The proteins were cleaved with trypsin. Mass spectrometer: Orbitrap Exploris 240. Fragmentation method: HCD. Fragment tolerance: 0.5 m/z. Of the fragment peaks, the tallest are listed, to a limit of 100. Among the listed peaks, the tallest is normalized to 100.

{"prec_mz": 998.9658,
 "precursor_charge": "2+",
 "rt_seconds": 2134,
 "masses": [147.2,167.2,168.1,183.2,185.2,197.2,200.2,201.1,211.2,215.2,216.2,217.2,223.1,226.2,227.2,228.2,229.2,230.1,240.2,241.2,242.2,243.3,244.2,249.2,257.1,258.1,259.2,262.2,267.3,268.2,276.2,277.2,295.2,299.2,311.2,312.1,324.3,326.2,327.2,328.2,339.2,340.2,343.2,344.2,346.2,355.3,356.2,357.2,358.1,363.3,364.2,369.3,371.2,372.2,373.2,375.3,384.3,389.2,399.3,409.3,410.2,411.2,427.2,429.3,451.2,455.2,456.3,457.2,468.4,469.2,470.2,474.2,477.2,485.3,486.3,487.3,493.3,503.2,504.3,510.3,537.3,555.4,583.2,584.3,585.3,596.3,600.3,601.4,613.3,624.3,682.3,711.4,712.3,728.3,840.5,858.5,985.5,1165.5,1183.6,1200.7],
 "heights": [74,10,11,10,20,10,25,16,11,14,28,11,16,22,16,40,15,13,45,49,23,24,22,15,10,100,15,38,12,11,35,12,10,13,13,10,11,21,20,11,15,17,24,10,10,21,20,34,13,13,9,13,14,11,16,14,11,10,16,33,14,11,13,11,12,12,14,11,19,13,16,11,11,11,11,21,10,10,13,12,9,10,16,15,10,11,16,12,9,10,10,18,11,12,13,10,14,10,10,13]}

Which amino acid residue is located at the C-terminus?
The residue is glutamine (Q).

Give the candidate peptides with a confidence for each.
1. DKENLQEQSQFFNLEQ 99%

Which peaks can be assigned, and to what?
147.2 y1 +Q, 276.2 y2 +E, 389.2 y3 +L, 503.2 y4 +N, 373.2 b3 +DKE, 487.3 b4 +N, 600.3 b5 +L, 728.3 b6 +Q, 985.5 b8 +EQ, 1200.7 b10 +SQ, 258.1 y2-H2O, 226.2 b2-H2O, 355.3 b3-H2O, 470.2 b4-NH3, 583.2 b5-NH3, 711.4 b6-NH3, 840.5 b7-NH3, 1183.6 b10-NH3, 216.2 a2, 712.3 b6-NH3 M+1

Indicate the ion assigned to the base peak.
The signal at m/z 258.1 is annotated y2-H2O: the last 2 residues (EQ), charge 1+ after loss of water.

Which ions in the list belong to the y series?
y1, y2, y3 and y4.